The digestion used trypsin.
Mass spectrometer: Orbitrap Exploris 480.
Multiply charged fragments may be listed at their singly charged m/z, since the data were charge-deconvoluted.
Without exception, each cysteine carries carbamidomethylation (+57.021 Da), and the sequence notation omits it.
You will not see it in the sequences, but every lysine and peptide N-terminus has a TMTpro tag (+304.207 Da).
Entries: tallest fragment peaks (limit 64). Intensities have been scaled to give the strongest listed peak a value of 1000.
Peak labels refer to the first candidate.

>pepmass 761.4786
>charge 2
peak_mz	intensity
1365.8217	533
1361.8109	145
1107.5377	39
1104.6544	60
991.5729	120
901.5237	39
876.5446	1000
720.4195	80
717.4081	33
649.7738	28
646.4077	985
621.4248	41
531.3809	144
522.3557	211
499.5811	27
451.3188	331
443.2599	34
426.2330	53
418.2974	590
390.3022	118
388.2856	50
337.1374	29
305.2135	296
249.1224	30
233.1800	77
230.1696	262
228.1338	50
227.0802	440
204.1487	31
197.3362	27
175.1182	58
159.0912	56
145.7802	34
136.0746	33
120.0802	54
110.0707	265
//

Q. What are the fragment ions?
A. 305.21: intact tag, 390.30: a1, 418.30: b1, 426.23: int. PGTVA, 451.32: y1, 522.36: y2, 531.38: b2, 621.42: y3, 646.41: b3, 876.54: y6, 901.52: b6, 991.57: y7, 1104.65: y8

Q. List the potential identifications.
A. LLDPGTVAK
Confidence: very strong

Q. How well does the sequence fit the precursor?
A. That is an error of +0.2 ppm, since the calculated m/z is 761.4784.

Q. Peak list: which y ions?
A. y1, y2, y3, y6, y7 and y8.